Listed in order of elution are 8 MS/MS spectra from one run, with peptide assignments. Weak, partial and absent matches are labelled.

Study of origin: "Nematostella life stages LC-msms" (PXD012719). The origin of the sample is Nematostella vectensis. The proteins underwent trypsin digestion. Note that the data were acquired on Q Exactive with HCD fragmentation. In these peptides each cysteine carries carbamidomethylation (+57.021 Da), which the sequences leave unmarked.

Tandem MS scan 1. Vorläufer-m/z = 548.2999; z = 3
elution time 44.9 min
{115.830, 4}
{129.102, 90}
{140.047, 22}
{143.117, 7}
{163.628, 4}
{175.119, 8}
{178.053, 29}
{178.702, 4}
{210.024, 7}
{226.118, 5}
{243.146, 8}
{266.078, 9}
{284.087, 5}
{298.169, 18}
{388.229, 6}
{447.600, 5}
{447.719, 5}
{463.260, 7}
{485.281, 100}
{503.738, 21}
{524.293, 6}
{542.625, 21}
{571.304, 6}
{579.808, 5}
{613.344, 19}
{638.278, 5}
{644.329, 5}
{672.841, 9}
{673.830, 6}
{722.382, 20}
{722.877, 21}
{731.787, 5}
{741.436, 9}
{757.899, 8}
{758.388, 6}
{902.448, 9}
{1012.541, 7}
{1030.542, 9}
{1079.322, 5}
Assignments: no ion series assigned
Top candidate: none found

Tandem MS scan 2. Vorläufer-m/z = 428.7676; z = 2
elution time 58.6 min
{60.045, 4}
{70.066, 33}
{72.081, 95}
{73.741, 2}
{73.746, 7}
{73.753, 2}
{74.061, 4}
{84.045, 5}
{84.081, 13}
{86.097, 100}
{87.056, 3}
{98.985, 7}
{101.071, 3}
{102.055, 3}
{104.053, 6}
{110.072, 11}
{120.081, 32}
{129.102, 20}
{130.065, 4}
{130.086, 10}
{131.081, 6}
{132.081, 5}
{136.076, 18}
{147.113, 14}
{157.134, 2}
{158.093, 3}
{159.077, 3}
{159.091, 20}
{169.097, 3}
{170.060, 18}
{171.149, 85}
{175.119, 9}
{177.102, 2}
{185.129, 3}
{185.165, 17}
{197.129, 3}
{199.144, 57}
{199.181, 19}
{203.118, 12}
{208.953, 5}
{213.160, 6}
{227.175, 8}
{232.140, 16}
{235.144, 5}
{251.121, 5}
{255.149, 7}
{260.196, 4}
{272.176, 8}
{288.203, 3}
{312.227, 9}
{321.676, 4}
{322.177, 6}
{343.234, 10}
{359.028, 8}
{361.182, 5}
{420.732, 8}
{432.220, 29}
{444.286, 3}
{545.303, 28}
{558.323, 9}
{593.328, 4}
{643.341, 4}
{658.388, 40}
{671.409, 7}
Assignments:
m/z 175.119: y1+
m/z 232.140: y2+
m/z 545.303: y5+
m/z 658.388: y6+
m/z 199.144: b2+
m/z 312.227: b3+
m/z 158.093: y1-NH3+
m/z 171.149: a2+
m/z 157.134: int. LA-CO
m/z 185.129: int. LA
m/z 185.165: int. VL-CO
m/z 213.160: int. VL
m/z 72.081: immonium V
m/z 84.045: immonium E-H2O
m/z 86.097: immonium L/I
m/z 102.055: immonium E
Top candidate: VVLELAGR
Estimated confidence: less likely, 25%
Alternatives: other (more likely than not, 75%)

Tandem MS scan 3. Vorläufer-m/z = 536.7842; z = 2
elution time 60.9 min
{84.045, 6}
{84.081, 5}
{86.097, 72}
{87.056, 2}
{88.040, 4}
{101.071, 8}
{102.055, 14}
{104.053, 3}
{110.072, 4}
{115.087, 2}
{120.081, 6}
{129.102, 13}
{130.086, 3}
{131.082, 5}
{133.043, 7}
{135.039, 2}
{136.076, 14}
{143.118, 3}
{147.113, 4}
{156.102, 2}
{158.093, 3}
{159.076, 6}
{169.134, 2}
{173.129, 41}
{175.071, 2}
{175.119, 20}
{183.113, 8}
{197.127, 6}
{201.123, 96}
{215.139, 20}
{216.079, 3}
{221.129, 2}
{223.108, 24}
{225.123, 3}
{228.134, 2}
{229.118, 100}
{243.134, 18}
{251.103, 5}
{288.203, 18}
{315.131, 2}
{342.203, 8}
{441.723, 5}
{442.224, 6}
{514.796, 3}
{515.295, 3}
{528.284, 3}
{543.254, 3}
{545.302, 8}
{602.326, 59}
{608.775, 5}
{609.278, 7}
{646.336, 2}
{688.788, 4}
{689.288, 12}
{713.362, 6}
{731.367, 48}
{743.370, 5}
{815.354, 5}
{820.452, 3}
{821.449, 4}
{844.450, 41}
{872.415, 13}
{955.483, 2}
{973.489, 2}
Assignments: no ion series assigned
Top candidate: unidentified

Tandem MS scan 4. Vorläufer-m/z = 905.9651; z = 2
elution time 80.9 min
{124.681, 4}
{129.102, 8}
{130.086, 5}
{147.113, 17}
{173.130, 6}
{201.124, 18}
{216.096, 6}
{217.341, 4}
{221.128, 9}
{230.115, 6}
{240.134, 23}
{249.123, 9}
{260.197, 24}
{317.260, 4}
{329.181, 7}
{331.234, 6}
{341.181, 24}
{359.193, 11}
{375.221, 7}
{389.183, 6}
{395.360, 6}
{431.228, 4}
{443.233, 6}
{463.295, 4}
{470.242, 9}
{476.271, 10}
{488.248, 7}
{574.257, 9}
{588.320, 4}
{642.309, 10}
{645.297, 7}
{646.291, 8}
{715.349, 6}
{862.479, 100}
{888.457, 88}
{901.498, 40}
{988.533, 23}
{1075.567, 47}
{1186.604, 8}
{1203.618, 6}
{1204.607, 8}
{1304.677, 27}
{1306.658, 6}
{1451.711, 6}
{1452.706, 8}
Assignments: no ion series assigned
Top candidate: unassigned

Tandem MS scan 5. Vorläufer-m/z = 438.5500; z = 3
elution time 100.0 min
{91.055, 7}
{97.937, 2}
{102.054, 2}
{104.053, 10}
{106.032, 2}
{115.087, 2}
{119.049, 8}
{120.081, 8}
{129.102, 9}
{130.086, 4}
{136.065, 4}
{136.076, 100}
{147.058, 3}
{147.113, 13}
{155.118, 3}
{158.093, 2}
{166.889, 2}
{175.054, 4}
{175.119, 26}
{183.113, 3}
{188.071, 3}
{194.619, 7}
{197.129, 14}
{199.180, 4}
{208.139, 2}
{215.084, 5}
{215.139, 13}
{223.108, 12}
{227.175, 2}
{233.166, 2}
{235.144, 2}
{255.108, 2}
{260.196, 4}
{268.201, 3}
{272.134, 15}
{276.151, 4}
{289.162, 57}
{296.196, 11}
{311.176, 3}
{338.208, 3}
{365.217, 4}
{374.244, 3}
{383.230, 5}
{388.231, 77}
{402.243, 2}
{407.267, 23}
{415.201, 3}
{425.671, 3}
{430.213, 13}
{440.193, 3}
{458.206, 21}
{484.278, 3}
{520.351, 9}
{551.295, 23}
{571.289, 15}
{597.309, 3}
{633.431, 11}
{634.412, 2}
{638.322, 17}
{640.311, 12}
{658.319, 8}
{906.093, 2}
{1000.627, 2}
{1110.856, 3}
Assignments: no ion series assigned
Top candidate: no reliable match

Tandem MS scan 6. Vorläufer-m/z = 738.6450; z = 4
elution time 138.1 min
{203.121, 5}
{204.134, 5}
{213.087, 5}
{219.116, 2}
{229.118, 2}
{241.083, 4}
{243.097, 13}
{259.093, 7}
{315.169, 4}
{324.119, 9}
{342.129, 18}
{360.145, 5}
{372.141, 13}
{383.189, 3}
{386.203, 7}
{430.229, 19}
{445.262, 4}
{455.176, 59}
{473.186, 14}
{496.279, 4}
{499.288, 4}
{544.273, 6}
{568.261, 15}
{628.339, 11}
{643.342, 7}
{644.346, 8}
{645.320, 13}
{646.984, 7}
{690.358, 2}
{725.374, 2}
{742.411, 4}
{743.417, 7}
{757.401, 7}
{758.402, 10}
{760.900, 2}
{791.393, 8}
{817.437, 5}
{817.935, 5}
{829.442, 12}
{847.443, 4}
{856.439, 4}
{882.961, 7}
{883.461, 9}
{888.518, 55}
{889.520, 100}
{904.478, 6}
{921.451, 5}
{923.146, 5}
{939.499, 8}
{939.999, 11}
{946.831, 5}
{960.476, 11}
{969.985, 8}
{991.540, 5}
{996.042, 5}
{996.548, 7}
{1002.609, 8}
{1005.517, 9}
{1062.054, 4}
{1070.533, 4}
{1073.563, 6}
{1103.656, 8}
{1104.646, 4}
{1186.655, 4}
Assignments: no ion series assigned
Top candidate: unidentified

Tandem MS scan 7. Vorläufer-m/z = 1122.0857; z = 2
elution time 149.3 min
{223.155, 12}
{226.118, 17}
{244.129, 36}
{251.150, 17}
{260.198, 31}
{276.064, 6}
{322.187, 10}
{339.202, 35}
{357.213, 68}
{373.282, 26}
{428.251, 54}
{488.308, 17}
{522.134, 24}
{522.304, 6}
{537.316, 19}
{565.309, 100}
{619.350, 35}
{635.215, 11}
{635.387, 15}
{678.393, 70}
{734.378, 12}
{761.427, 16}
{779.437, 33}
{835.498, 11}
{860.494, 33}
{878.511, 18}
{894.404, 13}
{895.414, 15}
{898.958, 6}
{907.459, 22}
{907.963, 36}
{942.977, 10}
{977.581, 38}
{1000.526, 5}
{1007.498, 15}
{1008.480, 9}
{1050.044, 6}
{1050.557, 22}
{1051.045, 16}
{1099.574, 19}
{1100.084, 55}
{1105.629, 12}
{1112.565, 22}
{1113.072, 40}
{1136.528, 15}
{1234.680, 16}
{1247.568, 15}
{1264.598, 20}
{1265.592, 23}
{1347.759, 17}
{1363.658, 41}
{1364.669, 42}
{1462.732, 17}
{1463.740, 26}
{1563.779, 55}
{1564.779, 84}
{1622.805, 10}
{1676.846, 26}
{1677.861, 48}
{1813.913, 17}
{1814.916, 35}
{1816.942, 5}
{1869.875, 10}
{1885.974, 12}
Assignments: no ion series assigned
Top candidate: no peptide assigned

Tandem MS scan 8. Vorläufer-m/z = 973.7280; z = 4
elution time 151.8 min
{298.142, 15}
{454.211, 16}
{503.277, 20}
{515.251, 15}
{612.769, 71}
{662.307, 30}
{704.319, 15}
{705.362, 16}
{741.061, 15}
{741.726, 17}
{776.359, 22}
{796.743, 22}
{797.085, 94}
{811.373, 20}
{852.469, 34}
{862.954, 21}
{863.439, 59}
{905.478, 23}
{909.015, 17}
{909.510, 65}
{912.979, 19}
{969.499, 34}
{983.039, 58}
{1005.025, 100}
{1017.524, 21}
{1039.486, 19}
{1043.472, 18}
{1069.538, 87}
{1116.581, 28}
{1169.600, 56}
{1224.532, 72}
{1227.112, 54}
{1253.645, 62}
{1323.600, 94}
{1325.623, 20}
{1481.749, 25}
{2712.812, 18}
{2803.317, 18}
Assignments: no ion series assigned
Top candidate: no confident match